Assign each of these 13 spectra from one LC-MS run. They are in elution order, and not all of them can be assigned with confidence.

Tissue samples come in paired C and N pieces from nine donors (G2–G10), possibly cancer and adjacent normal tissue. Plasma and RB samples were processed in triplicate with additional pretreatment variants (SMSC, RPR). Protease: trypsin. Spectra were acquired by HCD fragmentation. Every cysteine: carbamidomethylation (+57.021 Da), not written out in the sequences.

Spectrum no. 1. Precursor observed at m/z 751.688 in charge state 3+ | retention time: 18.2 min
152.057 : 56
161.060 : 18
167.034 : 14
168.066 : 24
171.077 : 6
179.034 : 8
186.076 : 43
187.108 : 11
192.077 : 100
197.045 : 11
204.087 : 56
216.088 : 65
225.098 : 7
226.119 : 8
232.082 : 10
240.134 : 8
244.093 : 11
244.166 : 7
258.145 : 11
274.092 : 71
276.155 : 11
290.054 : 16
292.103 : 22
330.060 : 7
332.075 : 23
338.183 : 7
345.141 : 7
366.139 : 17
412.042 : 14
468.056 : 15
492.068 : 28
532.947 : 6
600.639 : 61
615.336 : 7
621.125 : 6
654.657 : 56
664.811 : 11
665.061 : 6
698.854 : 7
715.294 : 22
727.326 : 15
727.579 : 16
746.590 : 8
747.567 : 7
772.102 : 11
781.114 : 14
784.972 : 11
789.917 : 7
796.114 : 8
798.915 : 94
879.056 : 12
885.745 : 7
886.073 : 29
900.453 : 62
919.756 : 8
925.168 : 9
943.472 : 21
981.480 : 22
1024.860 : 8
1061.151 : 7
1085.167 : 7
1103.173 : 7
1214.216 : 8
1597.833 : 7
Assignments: nothing assigned
Rank 1: no reliable match

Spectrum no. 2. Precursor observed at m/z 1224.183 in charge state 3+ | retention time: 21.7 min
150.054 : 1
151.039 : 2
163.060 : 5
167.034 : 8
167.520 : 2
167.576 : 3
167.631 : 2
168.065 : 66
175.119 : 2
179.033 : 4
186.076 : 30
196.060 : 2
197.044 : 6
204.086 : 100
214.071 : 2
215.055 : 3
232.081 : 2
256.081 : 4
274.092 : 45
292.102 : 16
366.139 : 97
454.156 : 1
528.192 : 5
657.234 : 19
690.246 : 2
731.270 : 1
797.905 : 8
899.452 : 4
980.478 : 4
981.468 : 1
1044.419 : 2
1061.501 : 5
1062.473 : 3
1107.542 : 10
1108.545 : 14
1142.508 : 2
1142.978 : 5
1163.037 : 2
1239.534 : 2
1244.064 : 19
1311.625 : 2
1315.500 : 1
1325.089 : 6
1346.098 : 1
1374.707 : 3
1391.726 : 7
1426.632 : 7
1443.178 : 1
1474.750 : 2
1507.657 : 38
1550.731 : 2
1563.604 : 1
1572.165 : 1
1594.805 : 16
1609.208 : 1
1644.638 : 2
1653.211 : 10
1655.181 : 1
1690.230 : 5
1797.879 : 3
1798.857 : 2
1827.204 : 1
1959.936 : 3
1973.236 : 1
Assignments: nothing assigned
Rank 1: no reliable match

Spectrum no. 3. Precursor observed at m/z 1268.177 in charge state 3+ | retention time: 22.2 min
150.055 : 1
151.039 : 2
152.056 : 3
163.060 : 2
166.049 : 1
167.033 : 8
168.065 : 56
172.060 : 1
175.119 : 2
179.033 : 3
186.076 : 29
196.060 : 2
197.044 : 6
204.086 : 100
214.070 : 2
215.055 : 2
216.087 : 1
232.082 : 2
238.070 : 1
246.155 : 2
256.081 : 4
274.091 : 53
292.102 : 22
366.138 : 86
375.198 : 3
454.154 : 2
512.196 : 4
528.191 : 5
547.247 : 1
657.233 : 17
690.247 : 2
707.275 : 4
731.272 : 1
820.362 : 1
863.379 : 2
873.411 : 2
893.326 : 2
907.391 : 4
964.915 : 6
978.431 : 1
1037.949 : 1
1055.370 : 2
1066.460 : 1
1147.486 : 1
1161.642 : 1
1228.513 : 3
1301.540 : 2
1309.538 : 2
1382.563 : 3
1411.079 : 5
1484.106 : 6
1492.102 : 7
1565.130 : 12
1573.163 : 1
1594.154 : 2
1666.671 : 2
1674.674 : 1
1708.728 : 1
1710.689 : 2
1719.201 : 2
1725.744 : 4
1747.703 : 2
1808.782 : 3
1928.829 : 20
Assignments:
m/z 175.119: y1
m/z 246.155: y2
m/z 375.198: y3
m/z 547.247: y5
m/z 707.275: y6
m/z 820.362: y7
m/z 907.391: y8
m/z 978.431: y9
m/z 690.247: y6-NH3
m/z 168.065: HexNAc-2H2O
m/z 186.076: HexNAc-H2O
m/z 204.086: HexNAc
m/z 366.138: HexHexNAc
m/z 512.196: HexHexNAcFuc
m/z 528.191: Hex2HexNAc
m/z 863.379: Y0++
m/z 964.915: Y1++
m/z 1037.949: Y1+Fuc++
m/z 1066.460: Y2++
m/z 1147.486: Y3++
m/z 1228.513: Y4++
m/z 1309.538: Y5++
m/z 1725.744: Y0
m/z 1928.829: Y1
Rank 1: LTSCATNASICGDEAR plus an N-glycan near 2077 Da; its composition is open (prob. 0.90)

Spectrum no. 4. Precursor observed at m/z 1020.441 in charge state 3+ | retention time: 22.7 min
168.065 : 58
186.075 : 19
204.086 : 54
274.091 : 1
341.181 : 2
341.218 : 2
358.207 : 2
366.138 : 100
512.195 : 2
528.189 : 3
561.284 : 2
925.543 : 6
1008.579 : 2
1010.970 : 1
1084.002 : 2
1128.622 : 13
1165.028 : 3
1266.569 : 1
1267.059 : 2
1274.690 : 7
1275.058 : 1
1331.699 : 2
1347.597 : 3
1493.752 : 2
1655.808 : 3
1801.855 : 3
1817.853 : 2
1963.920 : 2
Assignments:
m/z 358.207: y3
m/z 341.218: b3
m/z 341.181: y3-NH3
m/z 168.065: HexNAc-2H2O
m/z 186.075: HexNAc-H2O
m/z 204.086: HexNAc
m/z 366.138: HexHexNAc
m/z 512.195: HexHexNAcFuc
m/z 528.189: Hex2HexNAc
m/z 925.543: Y0
m/z 1128.622: Y1
m/z 1274.690: Y1+Fuc
m/z 1331.699: Y2
m/z 1493.752: Y3
m/z 1655.808: Y4
m/z 1817.853: Y5
Rank 1: LLNINPN(+2133.77)K (prob. 0.90)
Bond coverage: 2 of 7

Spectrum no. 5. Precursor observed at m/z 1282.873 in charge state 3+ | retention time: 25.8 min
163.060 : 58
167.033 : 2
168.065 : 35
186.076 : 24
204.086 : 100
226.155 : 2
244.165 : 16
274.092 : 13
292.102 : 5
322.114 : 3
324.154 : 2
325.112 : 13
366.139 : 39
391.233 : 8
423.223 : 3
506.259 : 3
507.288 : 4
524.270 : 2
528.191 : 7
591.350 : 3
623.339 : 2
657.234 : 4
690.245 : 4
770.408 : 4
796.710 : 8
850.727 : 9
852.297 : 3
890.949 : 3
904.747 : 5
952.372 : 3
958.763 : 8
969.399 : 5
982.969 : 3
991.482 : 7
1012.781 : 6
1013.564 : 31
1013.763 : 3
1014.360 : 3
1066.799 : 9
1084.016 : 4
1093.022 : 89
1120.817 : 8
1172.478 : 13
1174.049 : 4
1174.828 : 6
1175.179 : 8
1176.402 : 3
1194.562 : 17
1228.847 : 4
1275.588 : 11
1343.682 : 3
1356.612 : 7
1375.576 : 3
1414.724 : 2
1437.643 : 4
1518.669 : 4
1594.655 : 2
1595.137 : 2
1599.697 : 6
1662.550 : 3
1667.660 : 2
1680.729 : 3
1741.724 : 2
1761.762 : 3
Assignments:
m/z 244.165: y2
m/z 391.233: y3
m/z 591.350: y5
m/z 1013.564: y9
m/z 507.288: y9++
m/z 1343.682: y12
m/z 1414.724: y13
m/z 890.949: y16++
m/z 969.399: b9
m/z 226.155: y2-H2O
m/z 322.114: b3-NH3
m/z 952.372: b9-NH3
m/z 168.065: HexNAc-2H2O
m/z 186.076: HexNAc-H2O
m/z 204.086: HexNAc
m/z 366.139: HexHexNAc
m/z 528.191: Hex2HexNAc
m/z 796.710: Y2+++
m/z 850.727: Y3+++
m/z 904.747: Y4+++
m/z 958.763: Y5+++
m/z 991.482: Y0++
m/z 1093.022: Y1++
m/z 1194.562: Y2++
m/z 1275.588: Y3++
m/z 1356.612: Y4++
m/z 1437.643: Y5++
m/z 324.154: int. PPE
m/z 423.223: int. PPEV
m/z 524.270: int. PPEVT
m/z 623.339: int. PPEVTV
Rank 1: SNHTQATNDPPEVTVFPK plus an N-glycan near 1865 Da; its composition is open (prob. 0.90)

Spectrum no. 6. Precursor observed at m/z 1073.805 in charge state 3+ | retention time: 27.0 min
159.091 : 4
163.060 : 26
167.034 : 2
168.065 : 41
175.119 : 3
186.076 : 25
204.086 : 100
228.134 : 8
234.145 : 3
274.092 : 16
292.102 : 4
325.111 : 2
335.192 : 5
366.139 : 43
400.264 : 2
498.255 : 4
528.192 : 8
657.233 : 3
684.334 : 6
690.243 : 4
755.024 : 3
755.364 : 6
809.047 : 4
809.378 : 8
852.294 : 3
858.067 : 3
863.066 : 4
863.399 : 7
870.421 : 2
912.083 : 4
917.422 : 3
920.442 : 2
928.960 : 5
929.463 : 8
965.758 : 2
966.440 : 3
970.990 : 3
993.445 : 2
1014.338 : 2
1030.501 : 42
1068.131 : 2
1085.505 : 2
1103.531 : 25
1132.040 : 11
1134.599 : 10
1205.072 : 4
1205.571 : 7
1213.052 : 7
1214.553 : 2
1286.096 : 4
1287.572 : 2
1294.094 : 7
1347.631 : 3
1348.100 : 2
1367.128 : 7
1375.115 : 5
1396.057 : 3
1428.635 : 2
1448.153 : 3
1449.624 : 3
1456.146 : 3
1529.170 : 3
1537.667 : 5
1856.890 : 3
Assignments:
m/z 234.145: y2
m/z 335.192: y3
m/z 498.255: y4
m/z 684.334: y5
m/z 228.134: b2
m/z 168.065: HexNAc-2H2O
m/z 186.076: HexNAc-H2O
m/z 204.086: HexNAc
m/z 366.139: HexHexNAc
m/z 528.192: Hex2HexNAc
m/z 755.024: Y2+++
m/z 809.047: Y3+++
m/z 863.066: Y4+++
m/z 928.960: Y0++
m/z 1030.501: Y1++
m/z 1103.531: Y1+Fuc++
m/z 1132.040: Y2++
m/z 1205.072: Y2+Fuc++
m/z 1294.094: Y4++
m/z 1375.115: Y5++
m/z 159.091: imm(W)
m/z 755.364: Y2+++ iso1
m/z 809.378: Y3+++ iso1
m/z 863.399: Y4+++ iso1
m/z 929.463: Y0++ iso1
m/z 1205.571: Y2+Fuc++ iso1
Rank 1: VQWEKNTTSVWYTSK, glycosylated (about 1362 Da of glycan, composition uncertain) (prob. 0.90)

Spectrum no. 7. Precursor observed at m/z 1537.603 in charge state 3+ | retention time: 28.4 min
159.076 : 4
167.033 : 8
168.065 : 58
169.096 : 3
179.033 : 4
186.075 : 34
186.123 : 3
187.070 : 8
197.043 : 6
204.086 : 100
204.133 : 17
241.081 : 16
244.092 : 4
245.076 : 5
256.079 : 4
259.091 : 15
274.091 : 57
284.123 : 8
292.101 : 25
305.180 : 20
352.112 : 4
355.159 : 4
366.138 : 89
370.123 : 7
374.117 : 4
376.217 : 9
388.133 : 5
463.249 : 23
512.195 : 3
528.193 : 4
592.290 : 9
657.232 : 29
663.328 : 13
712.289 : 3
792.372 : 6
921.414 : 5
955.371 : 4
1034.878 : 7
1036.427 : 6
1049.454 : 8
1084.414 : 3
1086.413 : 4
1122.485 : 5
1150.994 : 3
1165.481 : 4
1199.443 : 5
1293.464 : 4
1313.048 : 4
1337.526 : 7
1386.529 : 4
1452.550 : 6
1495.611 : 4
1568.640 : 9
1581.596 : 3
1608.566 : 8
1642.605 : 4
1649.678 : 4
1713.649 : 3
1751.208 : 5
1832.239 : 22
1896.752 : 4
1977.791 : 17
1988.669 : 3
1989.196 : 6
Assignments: nothing assigned
Rank 1: no confident match

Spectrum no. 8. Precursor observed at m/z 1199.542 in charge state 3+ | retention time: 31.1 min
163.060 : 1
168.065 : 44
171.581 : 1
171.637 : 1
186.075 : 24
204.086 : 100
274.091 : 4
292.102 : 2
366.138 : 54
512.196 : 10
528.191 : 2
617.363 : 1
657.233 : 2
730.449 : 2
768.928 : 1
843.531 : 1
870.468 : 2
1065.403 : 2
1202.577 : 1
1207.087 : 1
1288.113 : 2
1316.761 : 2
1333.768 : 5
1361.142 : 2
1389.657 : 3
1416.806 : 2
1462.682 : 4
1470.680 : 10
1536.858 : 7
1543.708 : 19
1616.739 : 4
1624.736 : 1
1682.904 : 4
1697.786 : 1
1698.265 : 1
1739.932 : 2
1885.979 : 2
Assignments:
m/z 617.363: b5
m/z 730.449: b6
m/z 843.531: b7
m/z 168.065: HexNAc-2H2O
m/z 186.075: HexNAc-H2O
m/z 204.086: HexNAc
m/z 274.091: NeuAc-H2O
m/z 292.102: NeuAc
m/z 366.138: HexHexNAc
m/z 512.196: HexHexNAcFuc
m/z 528.191: Hex2HexNAc
m/z 657.233: HexHexNAcNeuAc
m/z 768.928: Y1++
m/z 870.468: Y2++
m/z 1333.768: Y0
m/z 1536.858: Y1
m/z 1682.904: Y1+Fuc
m/z 1739.932: Y2
m/z 1885.979: Y2+Fuc
Rank 1: KLDFIILN(+2262.81)ETK (prob. 0.90)
Bond coverage: 3 of 10

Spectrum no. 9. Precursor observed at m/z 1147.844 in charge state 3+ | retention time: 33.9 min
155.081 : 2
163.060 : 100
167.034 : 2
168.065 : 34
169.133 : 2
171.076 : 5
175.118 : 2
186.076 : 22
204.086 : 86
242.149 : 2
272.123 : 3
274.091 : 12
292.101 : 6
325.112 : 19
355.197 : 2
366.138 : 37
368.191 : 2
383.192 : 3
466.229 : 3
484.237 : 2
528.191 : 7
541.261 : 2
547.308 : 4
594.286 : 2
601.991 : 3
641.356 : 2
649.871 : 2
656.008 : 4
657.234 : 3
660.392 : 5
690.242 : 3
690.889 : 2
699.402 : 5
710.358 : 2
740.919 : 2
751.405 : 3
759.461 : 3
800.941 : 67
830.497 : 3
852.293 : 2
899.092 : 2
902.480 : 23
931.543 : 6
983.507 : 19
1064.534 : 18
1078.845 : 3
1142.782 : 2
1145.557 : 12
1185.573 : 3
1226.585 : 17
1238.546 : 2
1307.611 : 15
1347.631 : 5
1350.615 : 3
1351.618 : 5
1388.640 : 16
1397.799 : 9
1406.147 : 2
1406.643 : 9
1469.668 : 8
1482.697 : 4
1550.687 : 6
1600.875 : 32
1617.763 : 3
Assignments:
m/z 547.308: y5
m/z 660.392: y6
m/z 759.461: y7
m/z 830.497: y8
m/z 931.543: y9
m/z 649.871: y13++
m/z 368.191: b4
m/z 641.356: y13-NH3++
m/z 169.133: a2
m/z 168.065: HexNAc-2H2O
m/z 186.076: HexNAc-H2O
m/z 204.086: HexNAc
m/z 274.091: NeuAc-H2O
m/z 292.101: NeuAc
m/z 366.138: HexHexNAc
m/z 528.191: Hex2HexNAc
m/z 601.991: Y2+++
m/z 656.008: Y3+++
m/z 657.234: HexHexNAcNeuAc
m/z 699.402: Y0++
m/z 800.941: Y1++
m/z 902.480: Y2++
m/z 983.507: Y3++
m/z 1064.534: Y4++
m/z 1145.557: Y5++
m/z 1397.799: Y0
m/z 1600.875: Y1
m/z 155.081: int. PG
Rank 1: VPGN(+2042.72)VTAVLGETLK via the M+1 peak (prob. 0.90)
Bond coverage: 7 of 13

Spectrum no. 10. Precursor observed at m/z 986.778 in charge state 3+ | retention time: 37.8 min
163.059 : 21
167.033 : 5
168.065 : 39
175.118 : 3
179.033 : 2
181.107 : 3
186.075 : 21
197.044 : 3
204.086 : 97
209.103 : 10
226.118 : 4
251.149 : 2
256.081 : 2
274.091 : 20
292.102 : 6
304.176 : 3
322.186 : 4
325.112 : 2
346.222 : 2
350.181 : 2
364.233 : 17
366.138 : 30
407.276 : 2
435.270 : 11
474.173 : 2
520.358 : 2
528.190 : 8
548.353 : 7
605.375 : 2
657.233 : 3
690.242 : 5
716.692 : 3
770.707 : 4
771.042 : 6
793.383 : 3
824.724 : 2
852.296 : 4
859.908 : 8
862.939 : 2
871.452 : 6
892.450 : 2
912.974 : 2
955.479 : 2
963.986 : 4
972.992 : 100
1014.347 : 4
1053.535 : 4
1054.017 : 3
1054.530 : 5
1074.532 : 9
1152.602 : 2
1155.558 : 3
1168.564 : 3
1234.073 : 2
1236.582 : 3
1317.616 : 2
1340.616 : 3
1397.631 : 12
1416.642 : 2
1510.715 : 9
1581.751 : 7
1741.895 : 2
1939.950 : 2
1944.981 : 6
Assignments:
m/z 175.118: y1
m/z 364.233: b3
m/z 435.270: b4
m/z 548.353: b5
m/z 605.375: b6
m/z 892.450: b9
m/z 1152.602: b11
m/z 346.222: b3-H2O
m/z 407.276: a4
m/z 520.358: a5
m/z 168.065: HexNAc-2H2O
m/z 186.075: HexNAc-H2O
m/z 204.086: HexNAc
m/z 366.138: HexHexNAc
m/z 528.190: Hex2HexNAc
m/z 716.692: Y2+++
m/z 770.707: Y3+++
m/z 824.724: Y4+++
m/z 871.452: Y0++
m/z 972.992: Y1++
m/z 1074.532: Y2++
m/z 1155.558: Y3++
m/z 1236.582: Y4++
m/z 1317.616: Y5++
m/z 1741.895: Y0
m/z 1944.981: Y1
m/z 181.107: int. HA-CO
m/z 209.103: int. HA
m/z 251.149: int. LH
m/z 322.186: int. LHA
m/z 771.042: Y3+++ iso1
Rank 1: LLHALGGDDFLGMLNR plus an N-glycan near 1216 Da; its composition is open (prob. 0.90)

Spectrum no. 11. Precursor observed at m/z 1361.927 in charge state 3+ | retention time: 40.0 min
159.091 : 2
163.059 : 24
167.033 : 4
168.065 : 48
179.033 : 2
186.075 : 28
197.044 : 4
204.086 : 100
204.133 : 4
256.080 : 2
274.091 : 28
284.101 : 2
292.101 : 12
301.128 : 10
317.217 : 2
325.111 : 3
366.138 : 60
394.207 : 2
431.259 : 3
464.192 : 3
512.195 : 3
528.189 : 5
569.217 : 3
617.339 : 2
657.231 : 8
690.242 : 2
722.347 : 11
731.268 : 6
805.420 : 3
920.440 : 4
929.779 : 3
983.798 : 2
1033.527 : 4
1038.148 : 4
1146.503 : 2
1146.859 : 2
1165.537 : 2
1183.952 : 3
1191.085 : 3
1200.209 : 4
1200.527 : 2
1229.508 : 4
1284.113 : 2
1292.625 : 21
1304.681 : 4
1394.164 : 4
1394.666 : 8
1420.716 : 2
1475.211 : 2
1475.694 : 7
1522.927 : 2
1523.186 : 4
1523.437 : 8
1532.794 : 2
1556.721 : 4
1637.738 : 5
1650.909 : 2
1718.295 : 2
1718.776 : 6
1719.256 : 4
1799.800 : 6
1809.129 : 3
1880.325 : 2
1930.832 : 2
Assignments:
m/z 204.133: y2
m/z 317.217: y3
m/z 431.259: y4
m/z 617.339: y5
m/z 805.420: y7
m/z 920.440: y8
m/z 1033.527: y9
m/z 1304.681: y12
m/z 1532.794: y14
m/z 301.128: b2
m/z 464.192: b3
m/z 394.207: y7-H2O++
m/z 168.065: HexNAc-2H2O
m/z 186.075: HexNAc-H2O
m/z 204.086: HexNAc
m/z 366.138: HexHexNAc
m/z 528.189: Hex2HexNAc
m/z 929.779: Y2+++
m/z 983.798: Y3+++
m/z 1191.085: Y0++
m/z 1292.625: Y1++
m/z 1394.164: Y2++
m/z 159.091: imm(W)
m/z 1394.666: Y2++ iso1
Rank 1: YHYNASLLDGTLLDSTWNLGK, glycosylated (about 1703 Da of glycan, composition uncertain) (prob. 0.90)

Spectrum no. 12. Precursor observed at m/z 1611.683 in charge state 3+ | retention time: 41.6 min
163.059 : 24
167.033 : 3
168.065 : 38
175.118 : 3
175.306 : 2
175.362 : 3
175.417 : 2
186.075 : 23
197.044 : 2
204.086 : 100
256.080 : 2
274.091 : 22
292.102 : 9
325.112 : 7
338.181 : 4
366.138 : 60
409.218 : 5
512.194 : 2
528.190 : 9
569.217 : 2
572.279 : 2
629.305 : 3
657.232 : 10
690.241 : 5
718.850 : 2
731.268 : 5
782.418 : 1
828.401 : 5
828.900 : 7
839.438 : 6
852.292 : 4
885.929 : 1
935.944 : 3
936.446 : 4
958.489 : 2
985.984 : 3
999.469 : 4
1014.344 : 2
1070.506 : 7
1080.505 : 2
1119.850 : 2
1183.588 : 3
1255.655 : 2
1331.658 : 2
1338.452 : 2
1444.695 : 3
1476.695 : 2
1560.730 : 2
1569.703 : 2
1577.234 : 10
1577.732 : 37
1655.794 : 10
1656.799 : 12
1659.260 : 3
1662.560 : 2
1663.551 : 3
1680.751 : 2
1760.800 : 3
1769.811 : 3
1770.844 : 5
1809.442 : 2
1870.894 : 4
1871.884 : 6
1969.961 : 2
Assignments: nothing assigned
Rank 1: no confident match

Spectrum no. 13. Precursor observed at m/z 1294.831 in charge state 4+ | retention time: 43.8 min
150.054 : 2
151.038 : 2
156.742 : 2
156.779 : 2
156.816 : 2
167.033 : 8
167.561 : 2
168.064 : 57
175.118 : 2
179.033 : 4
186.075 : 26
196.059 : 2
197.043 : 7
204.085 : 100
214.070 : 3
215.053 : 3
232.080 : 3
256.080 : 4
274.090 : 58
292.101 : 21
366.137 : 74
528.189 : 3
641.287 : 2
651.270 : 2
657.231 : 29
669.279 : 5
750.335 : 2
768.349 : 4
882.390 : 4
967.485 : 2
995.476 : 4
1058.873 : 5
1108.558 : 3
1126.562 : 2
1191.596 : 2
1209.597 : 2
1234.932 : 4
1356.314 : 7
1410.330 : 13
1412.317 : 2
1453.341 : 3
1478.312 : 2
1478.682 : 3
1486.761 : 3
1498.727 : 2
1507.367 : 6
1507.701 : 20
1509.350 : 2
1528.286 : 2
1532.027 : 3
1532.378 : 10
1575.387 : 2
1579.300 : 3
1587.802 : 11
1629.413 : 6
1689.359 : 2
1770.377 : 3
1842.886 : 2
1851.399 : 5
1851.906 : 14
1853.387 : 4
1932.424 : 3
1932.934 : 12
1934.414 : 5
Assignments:
m/z 175.118: y1
m/z 669.279: b6
m/z 768.349: b7
m/z 882.390: b8
m/z 995.476: b9
m/z 1108.558: b10
m/z 1209.597: b11
m/z 651.270: b6-H2O
m/z 750.335: b7-H2O
m/z 1191.596: b11-H2O
m/z 641.287: a6
m/z 967.485: a9
m/z 168.064: HexNAc-2H2O
m/z 186.075: HexNAc-H2O
m/z 204.085: HexNAc
m/z 274.090: NeuAc-H2O
m/z 292.101: NeuAc
m/z 366.137: HexHexNAc
m/z 528.189: Hex2HexNAc
m/z 657.231: HexHexNAcNeuAc
m/z 1058.873: Y1+++
m/z 1126.562: Y2+++
m/z 1587.802: Y1++
m/z 1770.377: Y3++
m/z 1851.399: Y4++
m/z 1932.424: Y5++
m/z 1851.906: Y4++ iso1
m/z 1932.934: Y5++ iso1
Rank 1: ESVTDHVNLITPLEKPLQN(+2204.77)FTLCFR (prob. 0.90)
Bond coverage: 7 of 24